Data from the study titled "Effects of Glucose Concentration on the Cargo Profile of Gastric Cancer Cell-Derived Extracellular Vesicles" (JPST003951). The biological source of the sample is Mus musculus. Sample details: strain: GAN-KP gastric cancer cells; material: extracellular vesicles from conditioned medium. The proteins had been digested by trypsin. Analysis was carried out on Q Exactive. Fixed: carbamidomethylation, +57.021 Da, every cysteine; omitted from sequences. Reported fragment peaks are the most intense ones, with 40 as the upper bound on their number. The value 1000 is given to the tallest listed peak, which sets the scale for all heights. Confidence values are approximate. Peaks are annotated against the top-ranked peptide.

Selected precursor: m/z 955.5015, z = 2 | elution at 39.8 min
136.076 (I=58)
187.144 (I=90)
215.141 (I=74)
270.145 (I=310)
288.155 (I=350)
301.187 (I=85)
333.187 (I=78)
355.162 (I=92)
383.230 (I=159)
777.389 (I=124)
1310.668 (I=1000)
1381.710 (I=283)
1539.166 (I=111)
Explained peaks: 187.144 [internal TI-CO], 215.141 [internal TI], 270.145 [b3-H2O], 288.155 [b3], 333.187 [y3], 355.162 [internal PAGE], 383.230 [b4-H2O], 1310.668 [y13], 1381.710 [y14]
ID: SVTIQAPAGEPLLANDSAR
Confidence: 60%
Observed mass: 1908.988 Da